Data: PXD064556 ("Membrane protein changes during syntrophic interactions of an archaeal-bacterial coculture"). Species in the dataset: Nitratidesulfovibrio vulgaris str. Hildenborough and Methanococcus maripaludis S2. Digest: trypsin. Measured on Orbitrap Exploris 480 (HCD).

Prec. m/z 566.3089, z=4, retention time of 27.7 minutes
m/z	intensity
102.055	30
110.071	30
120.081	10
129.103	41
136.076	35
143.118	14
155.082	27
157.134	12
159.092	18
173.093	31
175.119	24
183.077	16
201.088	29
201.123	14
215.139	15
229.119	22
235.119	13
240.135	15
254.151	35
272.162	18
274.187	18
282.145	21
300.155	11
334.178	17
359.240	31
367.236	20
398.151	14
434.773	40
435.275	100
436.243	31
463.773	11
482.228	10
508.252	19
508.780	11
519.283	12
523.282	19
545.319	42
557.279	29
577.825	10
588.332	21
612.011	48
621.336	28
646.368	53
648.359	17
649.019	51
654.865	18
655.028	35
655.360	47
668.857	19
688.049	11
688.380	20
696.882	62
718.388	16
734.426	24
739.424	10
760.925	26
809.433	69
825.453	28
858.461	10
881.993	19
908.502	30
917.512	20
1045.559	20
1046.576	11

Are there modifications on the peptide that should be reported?
None.

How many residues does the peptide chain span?
Length: 19 residues.

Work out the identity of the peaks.
y6	809.433
y11++	696.882
y5	646.368
y15+++	612.011
y16+++ 13C	655.360
y4	545.319
imm. Y	136.076
y16+++	655.028
a2	173.093
y3	359.240
y7	908.502
a1	102.055
imm. H	110.071
b2	201.088
y13++	825.453
y12++	760.925
y1	175.119
internal-VE	229.119
y14+++	588.332
b3-H2O	282.145
y15++	917.512
y8	1045.559
y17+++ 13C	688.380
y14++	881.993
b12-H2O++	668.857
y8++	523.282
a3	272.162
imm. W	159.092
y10++	648.359
b2-H2O	183.077
b13-H2O++	718.388
internal-VE-CO	201.123
internal-PH	235.119
b3	300.155
y17+++	688.049
b5-H2O	482.228

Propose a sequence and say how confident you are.
EAVEALEKPHLHVYTWALR (confidence 99%)

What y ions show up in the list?
y1, y3, y4, y5, y6, y7, y8, y10, y11, y12, y13, y14, y15, y16 and y17.

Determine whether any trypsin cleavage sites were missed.
No missed cleavages.

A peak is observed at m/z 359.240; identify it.
Assignment for m/z 359.240: y3, i.e. the last 3 residues (ALR), charge 1+.